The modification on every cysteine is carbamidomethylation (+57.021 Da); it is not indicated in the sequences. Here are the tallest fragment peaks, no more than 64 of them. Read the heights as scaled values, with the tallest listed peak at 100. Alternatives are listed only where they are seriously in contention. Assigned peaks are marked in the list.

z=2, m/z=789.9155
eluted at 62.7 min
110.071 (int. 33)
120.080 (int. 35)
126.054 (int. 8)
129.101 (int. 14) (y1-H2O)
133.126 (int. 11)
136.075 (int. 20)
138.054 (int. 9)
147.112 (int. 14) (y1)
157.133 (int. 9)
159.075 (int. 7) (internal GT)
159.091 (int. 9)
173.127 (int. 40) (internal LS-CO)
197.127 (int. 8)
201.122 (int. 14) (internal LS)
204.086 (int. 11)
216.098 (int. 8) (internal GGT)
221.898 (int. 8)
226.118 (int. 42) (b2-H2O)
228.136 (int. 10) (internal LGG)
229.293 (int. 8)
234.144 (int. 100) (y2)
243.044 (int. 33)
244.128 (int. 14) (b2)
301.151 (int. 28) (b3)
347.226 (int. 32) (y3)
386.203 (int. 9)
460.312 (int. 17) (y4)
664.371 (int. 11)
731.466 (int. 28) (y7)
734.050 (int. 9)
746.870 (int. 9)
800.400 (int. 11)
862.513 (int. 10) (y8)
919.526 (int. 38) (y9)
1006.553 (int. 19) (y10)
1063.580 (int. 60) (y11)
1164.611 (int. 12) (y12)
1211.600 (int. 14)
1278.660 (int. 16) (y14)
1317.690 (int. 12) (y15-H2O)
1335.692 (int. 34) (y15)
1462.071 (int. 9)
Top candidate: [Carbamyl]-SLGGGTGSGMGTLLLSK, probability 0.50 / [Carbamyl]-SLGGGTGSGMGTLLISK, probability 0.50
The I/L forms fit the peaks equally well.

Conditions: The sample comes from Homo sapiens. Experimental condition: strain: HCA2-hTert; material: primary fibroblasts; genotype: wild type; treatment: heavy SILAC labeling (13C6 Arg, 13C6 Lys); time: 4 days of labeling; medium: SILAC MEM with 15% dialyzed FBS; setting: confluent quiescent culture; fraction: 8. The fragments were produced by HCD.